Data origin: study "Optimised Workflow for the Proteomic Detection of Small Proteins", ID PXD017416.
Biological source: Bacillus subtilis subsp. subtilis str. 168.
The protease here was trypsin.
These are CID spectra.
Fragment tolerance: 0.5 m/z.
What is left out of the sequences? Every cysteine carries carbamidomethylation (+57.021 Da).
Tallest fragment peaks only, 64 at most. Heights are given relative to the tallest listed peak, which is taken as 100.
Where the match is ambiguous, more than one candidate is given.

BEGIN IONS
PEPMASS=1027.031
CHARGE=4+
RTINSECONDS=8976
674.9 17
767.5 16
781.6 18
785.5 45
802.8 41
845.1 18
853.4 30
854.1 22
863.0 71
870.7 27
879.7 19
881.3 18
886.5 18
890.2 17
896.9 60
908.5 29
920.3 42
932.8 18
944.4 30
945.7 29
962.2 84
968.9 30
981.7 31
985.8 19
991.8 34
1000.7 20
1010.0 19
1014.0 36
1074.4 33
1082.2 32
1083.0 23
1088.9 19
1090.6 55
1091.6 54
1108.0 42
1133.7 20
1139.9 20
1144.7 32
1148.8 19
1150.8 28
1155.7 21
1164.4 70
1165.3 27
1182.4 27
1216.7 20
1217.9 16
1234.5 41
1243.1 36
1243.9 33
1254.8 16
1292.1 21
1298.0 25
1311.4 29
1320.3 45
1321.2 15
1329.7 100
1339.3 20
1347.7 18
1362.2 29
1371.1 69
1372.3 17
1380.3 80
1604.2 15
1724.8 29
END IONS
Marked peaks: 962.2 [y18 2+], 1090.6 [y21 2+], 1164.4 [y22 2+], 1243.1 [y24 2+], 920.3 [y27 3+], 1088.9 [y32 3+], 1108.0 [y33 3+], 1724.8 [y34 2+], 1298.0 [y38 3+], 785.5 [b7], 1133.7 [b11], 1234.5 [b12], 1347.7 [b13], 890.2 [b18 2+], 767.5 [b7-H2O], 1216.7 [b12-H2O], 991.8 [y29 3+ or b20 2+], 1148.8 [b23-H2O 2+ or y11-H2O], 1604.2 [y31 2+ or y15], 1217.9 [b12-H2O isotope]
Peptide: LTLSELQGGSFTITN[+0.9840]GGTFGSLMSTPILNSPQVGILGMHK (possible); LTLSELQGGSFTITNGGTFGSLMSTPILN[+0.9840]SPQVGILGMHK (unlikely); LTLSELQGGSFTITNGGTFGSLMSTPILNSPQ[+0.9840]VGILGMHK (unlikely)
These differ only in where the modification sits.